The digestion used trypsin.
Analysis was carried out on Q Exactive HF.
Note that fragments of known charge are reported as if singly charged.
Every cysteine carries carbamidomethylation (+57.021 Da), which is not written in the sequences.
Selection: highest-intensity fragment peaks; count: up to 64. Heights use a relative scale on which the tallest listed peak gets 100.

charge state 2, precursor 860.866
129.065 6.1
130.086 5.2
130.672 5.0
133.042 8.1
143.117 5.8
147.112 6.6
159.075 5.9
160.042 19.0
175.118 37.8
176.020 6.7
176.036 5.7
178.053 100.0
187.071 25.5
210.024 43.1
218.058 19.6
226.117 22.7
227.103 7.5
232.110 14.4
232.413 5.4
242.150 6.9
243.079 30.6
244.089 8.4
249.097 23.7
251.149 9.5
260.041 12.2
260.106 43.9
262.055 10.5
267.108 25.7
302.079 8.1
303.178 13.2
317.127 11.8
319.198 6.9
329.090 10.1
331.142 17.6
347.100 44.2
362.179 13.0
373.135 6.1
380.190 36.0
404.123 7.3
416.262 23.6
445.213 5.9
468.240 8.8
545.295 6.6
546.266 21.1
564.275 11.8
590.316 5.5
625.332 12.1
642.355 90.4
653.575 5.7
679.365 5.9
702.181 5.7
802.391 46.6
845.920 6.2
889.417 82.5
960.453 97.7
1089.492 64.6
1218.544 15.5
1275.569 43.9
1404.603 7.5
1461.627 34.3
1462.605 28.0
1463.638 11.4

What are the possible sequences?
{"VCGEGEEASCPELQR": "confident, 99%"}

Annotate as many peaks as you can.
immonium C(cam) 133.042
int AS 159.075
y1 175.118
int GE 187.071
int CG 218.058
int PE 227.103
a2 232.110
int LQ 242.150
b2 260.106
y2 303.178
b3 317.127
int CGE-H2O 329.090
int CGE 347.100
int GEGE 373.135
int CGEG 404.123
y3 416.262
y7 2+ 445.213
y5-NH3 625.332
y5 642.355
y6 802.391
y7 889.417
y8 960.453
y9 1089.492
y10 1218.544
y11 1275.569
y12 1404.603
y13 1461.627

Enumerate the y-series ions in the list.
y1, y2, y3, y5, y6, y7, y8, y9, y10, y11, y12 and y13.